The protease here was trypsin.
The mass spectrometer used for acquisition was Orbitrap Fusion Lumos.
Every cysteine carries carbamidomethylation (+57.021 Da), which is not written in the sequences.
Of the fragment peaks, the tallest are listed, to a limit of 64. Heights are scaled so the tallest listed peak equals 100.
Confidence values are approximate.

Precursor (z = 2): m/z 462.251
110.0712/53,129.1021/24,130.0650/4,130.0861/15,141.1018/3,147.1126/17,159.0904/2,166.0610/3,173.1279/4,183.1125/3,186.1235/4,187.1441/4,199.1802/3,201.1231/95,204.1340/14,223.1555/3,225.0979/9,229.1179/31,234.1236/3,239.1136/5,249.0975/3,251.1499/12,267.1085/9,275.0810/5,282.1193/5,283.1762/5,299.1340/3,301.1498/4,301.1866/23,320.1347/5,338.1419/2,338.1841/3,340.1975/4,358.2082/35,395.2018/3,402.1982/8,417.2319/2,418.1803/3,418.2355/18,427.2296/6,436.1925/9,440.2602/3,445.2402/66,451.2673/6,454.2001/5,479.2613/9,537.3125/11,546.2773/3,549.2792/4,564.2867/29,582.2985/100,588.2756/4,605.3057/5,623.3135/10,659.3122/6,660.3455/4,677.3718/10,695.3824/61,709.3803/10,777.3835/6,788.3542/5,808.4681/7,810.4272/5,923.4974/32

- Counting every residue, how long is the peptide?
  A total of 9 residues.

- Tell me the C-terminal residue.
  Lysine (K).

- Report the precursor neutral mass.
  Computed: 922.487 Da. Method: (m/z − 1.00728) × 2.

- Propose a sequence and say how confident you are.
    DLLHSGPGK: near certain

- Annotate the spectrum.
  582.2985 y6, 201.1231 a2, 445.2402 y5, 695.3824 y7, 110.0712 imm. H, 358.2082 y4, 923.4974 precursor, 229.1179 b2, 564.2867 y6-H2O, 129.1021 y1-H2O, 301.1866 y3, 147.1126 y1, 130.0861 y1-NH3, 204.1340 y2, 251.1499 internal-LH, 677.3718 y7-H2O, 623.3135 b6, 479.2613 b4, 225.0979 internal-HS, 808.4681 y8, 777.3835 b8, 427.2296 y5-H2O, 451.2673 a4, 282.1193 internal-HSG, 605.3057 b6-H2O, 283.1762 y3-H2O, 186.1235 y2-H2O, 340.1975 y4-H2O, 223.1555 internal-LH-CO, 395.2018 internal-LHSG, 299.1340 internal-SGPG, 338.1841 internal-LHS

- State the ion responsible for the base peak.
  That's y6 at m/z 582.2985, in other words the last 6 residues (HSGPGK), charge 1+.

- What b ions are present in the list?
  b2, b4, b6 and b8.